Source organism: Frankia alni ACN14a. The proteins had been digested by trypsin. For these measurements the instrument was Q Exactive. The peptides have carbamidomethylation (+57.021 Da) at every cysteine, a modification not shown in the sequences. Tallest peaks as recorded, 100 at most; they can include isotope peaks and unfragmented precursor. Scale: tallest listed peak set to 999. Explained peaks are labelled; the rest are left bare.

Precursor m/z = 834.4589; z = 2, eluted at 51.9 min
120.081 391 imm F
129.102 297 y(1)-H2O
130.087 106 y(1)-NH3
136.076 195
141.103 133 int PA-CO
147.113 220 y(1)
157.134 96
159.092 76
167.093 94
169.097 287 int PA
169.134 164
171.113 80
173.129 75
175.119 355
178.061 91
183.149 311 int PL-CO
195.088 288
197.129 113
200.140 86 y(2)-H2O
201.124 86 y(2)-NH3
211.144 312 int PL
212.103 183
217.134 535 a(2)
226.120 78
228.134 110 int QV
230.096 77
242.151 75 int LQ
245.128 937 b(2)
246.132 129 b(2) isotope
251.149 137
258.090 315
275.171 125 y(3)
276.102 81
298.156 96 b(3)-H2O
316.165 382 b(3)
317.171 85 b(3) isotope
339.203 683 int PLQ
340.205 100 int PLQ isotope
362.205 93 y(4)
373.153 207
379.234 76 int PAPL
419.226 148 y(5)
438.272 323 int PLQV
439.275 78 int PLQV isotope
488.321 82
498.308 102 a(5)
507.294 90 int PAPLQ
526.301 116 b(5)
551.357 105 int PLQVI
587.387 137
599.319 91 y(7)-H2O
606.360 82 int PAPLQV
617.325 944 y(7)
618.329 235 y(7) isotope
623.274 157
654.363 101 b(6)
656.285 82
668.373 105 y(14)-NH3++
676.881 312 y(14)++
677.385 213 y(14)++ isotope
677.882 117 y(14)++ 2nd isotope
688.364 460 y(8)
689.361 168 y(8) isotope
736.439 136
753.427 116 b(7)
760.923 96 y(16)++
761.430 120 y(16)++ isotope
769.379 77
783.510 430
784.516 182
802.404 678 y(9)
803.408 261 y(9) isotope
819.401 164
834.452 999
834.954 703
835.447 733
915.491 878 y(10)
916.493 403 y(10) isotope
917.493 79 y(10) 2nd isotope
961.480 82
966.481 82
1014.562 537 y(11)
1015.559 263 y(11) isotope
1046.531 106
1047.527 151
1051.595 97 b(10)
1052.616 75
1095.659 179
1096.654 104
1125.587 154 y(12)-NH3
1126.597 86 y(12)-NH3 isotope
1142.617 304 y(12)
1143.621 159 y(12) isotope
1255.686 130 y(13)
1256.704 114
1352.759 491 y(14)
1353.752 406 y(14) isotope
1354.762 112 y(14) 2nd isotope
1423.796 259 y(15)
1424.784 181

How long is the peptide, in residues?
Length: 17 residues.

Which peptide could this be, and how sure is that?
FPAPLQVINAPTGSGAK
Est. probability: 0.99

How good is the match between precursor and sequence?
m/z calculated: 834.4594. Resulting error: -0.6 ppm.